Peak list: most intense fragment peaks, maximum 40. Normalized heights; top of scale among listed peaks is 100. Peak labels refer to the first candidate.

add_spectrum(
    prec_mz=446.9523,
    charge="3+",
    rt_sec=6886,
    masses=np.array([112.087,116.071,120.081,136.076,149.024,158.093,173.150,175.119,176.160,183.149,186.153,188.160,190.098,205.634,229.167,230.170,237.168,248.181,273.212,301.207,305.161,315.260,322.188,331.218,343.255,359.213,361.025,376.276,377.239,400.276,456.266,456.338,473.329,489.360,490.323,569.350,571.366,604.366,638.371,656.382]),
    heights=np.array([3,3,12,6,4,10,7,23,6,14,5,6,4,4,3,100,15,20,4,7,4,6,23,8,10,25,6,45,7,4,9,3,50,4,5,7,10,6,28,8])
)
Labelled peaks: 230.170 tag ion | 473.329 y2 | 376.276 y1 | 638.371 b4-H2O | 359.213 b1 | 237.168 y2++ | 456.266 b2 | 656.382 b4 | 331.218 a1 | 569.350 b3 | 377.239 y5-NH3++
Plausible peptides:
- [+229.1629]-EPLSPLPK[+229.1629] (high)
PTMs: a TMT 6/10/11-plex tag on the N-terminus and a TMT 6/10/11-plex tag on K8 | Calculated monoisotopic mass: 1337.8324 Da | Cleavages seen: 6 of 7 | Residues whose order the peaks leave open: P5-L6

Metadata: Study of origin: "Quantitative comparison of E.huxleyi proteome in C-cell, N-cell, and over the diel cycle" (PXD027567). Sample species: Emiliania huxleyi. Peptides were generated by digestion with trypsin. Precursors were fragmented using HCD; instrument: Q Exactive HF.